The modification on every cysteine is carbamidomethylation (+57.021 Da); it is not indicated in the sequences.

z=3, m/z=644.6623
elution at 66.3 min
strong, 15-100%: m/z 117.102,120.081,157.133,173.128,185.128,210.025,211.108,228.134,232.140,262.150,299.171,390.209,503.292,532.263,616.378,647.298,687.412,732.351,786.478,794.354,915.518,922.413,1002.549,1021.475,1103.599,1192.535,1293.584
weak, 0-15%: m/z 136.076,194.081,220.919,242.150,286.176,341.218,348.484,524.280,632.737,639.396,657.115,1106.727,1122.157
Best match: VQIQGLTGNVQFDHYGR, 0.99
PTMs: none | Elemental formula: C85H130N26O26 | Calculated mass: 1930.9650 Da | Precursor error: +0.1 ppm | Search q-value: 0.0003 | Neutral mass: 1930.965 Da | Order not fixed by the main ion series: V1-Q2, G5-L6, G8-N9, H14-Y15, G16-R17
Assigned peaks: y2 +GR (232.140), y4 +HY (532.263), y5 +D (647.298), y6 +F (794.354), y7 +Q (922.413), y8 +V (1021.475), y10 +GN (1192.535), y11 +T (1293.584), y13^2 +GL (732.351), b2 +VQ (228.134), b3 +I (341.218), b2-NH3 (211.108), internal-IQG (299.171), imm. F (120.081), imm. Y (136.076)
Probably mixed in: ALTSEVALLQSR, 2+, precursor 644.37. Ions: b2 (185.128), y2 (262.150), b3 (286.176), y3 (390.209), y4 (503.292), y5 (616.378), y6 (687.412), y7 (786.478), y8 (915.518), y9 (1002.549), y10 (1103.599)

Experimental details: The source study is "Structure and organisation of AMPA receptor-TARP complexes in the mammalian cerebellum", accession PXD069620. Sample origin: Sus scrofa domesticus. The sample: material: cerebellar synaptosome AMPA receptor complexes; treatment: GluA4 nanobody (Nb74) pull-down. Proteins were digested with trypsin. Instrument: Q Exactive Plus, HCD.